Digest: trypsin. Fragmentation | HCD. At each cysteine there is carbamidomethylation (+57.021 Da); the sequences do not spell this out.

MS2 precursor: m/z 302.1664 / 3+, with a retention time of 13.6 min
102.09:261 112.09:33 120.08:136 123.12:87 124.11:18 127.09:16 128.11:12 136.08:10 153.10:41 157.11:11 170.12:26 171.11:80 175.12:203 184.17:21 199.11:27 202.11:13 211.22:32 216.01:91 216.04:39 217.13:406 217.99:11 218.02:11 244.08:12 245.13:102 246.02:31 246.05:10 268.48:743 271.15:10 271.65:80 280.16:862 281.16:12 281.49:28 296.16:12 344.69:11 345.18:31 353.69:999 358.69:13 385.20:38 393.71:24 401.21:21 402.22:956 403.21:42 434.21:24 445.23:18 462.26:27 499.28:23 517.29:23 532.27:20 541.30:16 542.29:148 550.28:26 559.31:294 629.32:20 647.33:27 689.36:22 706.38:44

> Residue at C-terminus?
Arginine [R].

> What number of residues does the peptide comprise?
Its length is 7 residues.

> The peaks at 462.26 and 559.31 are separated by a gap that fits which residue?
The two peaks differ by 97.05; this matches proline (P), residue mass 97.05.

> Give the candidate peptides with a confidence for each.
TPFPMRR
Confidence: very high
Runners-up: none close

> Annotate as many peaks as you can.
112.09 imm. R-NH3
120.08 imm. F
157.11 y1-H2O
171.11 a2
175.12 y1
199.11 b2
217.13 int PF-CO
245.13 int PF
268.48 y6³⁺
271.65 y4-NH3²⁺
280.16 y4²⁺
296.16 precursor-H2O³⁺
345.18 y5-NH3²⁺
353.69 y5²⁺
385.20 int PMR
393.71 y6-NH3²⁺
402.22 y6²⁺
445.23 y3-NH3
462.26 y3
532.27 int FPMR
541.30 y4-H2O
542.29 y4-NH3
559.31 y4
629.32 int PFPMR
689.36 y5-NH3
706.38 y5